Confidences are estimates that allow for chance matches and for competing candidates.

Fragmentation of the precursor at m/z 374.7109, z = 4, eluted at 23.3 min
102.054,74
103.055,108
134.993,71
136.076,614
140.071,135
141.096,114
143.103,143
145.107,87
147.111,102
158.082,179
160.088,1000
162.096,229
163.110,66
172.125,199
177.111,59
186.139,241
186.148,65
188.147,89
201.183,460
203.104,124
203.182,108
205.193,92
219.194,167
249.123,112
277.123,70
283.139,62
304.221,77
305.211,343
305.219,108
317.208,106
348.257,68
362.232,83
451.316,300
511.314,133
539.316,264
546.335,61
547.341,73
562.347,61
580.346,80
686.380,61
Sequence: [iTRAQ8plex]-AYFETEK[iTRAQ8plex] (confidence 0.95)
Modified residues: an iTRAQ 8-plex tag on the N-terminus and an iTRAQ 8-plex tag on K7
Elemental formula: C55[13C]14H106N14[15N]2O20
Share of listed intensity explained: 29%
Cleavages seen: 3 of 6
Ions assigned:
102.054,74 [imm E]
103.055,108 [unassigned]
134.993,71 [unassigned]
136.076,614 [imm Y]
140.071,135 [unassigned]
141.096,114 [unassigned]
143.103,143 [unassigned]
145.107,87 [unassigned]
147.111,102 [unassigned]
158.082,179 [unassigned]
160.088,1000 [unassigned]
162.096,229 [unassigned]
163.110,66 [unassigned]
172.125,199 [unassigned]
177.111,59 [unassigned]
186.139,241 [unassigned]
186.148,65 [unassigned]
188.147,89 [unassigned]
201.183,460 [unassigned]
203.104,124 [unassigned]
203.182,108 [unassigned]
205.193,92 [unassigned]
219.194,167 [unassigned]
249.123,112 [unassigned]
277.123,70 [unassigned]
283.139,62 [unassigned]
304.221,77 [unassigned]
305.211,343 [intact tag]
305.219,108 [unassigned]
317.208,106 [unassigned]
348.257,68 [a1+]
362.232,83 [unassigned]
451.316,300 [y1+]
511.314,133 [a2+]
539.316,264 [b2+]
546.335,61 [unassigned]
547.341,73 [unassigned]
562.347,61 [y2-H2O+]
580.346,80 [unassigned]
686.380,61 [b3+]

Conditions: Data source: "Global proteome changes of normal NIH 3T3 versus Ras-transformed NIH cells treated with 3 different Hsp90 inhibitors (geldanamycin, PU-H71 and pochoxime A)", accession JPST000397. Sample organism: Mus musculus. The proteins were cleaved with trypsin. Spectrometer: TripleTOF 5600.